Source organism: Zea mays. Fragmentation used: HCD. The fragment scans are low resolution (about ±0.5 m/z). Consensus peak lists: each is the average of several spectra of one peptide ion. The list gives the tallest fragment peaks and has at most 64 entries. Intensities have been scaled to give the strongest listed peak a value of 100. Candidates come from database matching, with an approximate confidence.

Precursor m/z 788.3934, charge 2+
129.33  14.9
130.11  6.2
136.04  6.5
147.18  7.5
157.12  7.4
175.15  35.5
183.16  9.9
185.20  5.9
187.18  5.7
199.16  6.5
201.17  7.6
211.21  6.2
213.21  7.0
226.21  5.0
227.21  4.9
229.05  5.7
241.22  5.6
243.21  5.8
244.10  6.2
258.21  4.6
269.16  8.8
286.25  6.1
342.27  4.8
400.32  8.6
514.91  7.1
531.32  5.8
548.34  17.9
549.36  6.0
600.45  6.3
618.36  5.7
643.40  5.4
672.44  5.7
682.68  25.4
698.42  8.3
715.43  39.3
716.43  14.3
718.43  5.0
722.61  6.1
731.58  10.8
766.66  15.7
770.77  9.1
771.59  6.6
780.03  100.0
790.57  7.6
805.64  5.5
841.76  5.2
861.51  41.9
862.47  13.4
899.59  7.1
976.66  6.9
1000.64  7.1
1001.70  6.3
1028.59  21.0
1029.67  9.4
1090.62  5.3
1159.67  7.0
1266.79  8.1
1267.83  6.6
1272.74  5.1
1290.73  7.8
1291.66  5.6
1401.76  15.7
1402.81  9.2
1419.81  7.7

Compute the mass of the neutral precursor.
The calculation (m/z − 1.00728) × 2 returns 1574.772 Da.

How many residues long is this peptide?
Peptide length = 13 residues.

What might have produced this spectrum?
RETVNDAIEMLER (prob. 99%)

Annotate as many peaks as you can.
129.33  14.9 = a1
130.11  6.2 = unassigned
136.04  6.5 = unassigned
147.18  7.5 = unassigned
157.12  7.4 = y1-H2O
175.15  35.5 = y1
183.16  9.9 = unassigned
185.20  5.9 = unassigned
187.18  5.7 = unassigned
199.16  6.5 = unassigned
201.17  7.6 = unassigned
211.21  6.2 = unassigned
213.21  7.0 = unassigned
226.21  5.0 = unassigned
227.21  4.9 = unassigned
229.05  5.7 = unassigned
241.22  5.6 = unassigned
243.21  5.8 = unassigned
244.10  6.2 = unassigned
258.21  4.6 = a2
269.16  8.8 = b2-NH3
286.25  6.1 = unassigned
342.27  4.8 = unassigned
400.32  8.6 = y3-NH3
514.91  7.1 = unassigned
531.32  5.8 = y4-NH3
548.34  17.9 = y4
549.36  6.0 = y4 M+1
600.45  6.3 = b5
618.36  5.7 = unassigned
643.40  5.4 = unassigned
672.44  5.7 = unassigned
682.68  25.4 = unassigned
698.42  8.3 = b6-NH3
715.43  39.3 = b6
716.43  14.3 = b6 M+1
718.43  5.0 = unassigned
722.61  6.1 = unassigned
731.58  10.8 = unassigned
766.66  15.7 = unassigned
770.77  9.1 = unassigned
771.59  6.6 = unassigned
780.03  100.0 = unassigned
790.57  7.6 = y6
805.64  5.5 = unassigned
841.76  5.2 = unassigned
861.51  41.9 = y7
862.47  13.4 = y7 M+1
899.59  7.1 = b8
976.66  6.9 = y8
1000.64  7.1 = a9
1001.70  6.3 = unassigned
1028.59  21.0 = b9
1029.67  9.4 = b9 M+1
1090.62  5.3 = y9
1159.67  7.0 = b10
1266.79  8.1 = unassigned
1267.83  6.6 = unassigned
1272.74  5.1 = unassigned
1290.73  7.8 = y11
1291.66  5.6 = y11 M+1
1401.76  15.7 = b12
1402.81  9.2 = b12 M+1
1419.81  7.7 = y12

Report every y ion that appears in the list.
y1, y4, y6, y7, y8, y9, y11 and y12.

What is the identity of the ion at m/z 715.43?
The ion b6 accounts for m/z 715.43: the first 6 residues (RETVND), charge 1+.

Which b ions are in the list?
b5, b6, b8, b9, b10 and b12.